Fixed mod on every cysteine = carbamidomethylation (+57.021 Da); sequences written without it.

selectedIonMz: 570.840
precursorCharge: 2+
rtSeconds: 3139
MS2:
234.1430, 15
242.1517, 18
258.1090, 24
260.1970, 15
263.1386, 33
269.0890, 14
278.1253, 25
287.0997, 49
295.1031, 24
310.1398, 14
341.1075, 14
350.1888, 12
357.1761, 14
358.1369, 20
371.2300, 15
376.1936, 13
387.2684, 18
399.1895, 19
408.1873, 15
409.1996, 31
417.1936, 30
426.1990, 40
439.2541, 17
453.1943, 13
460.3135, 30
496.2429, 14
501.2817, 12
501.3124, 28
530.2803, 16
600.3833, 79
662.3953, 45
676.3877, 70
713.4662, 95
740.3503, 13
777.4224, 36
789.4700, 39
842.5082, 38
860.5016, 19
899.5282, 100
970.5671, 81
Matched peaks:
242.1517 → b3
258.1090 → int(AGE)
387.2684 → y3
501.3124 → y4
600.3833 → y5
713.4662 → y6
842.5082 → y7
899.5282 → y8
970.5671 → y9
Candidates, best first:
1. GLAGELVNVLR (confidence 99%)
Bonds covered: 7 of 10
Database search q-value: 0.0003
Neutral mass: 1139.665 Da
Residues whose order the peaks leave open: G1-L2, V9-R11

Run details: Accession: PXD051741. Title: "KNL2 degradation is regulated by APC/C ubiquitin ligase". The analysed material came from Arabidopsis thaliana. Conditions of this sample: extract: IgG bead affinity purification, in-gel tryptic digest. The proteins had been digested by trypsin. Acquisition was done on maXis.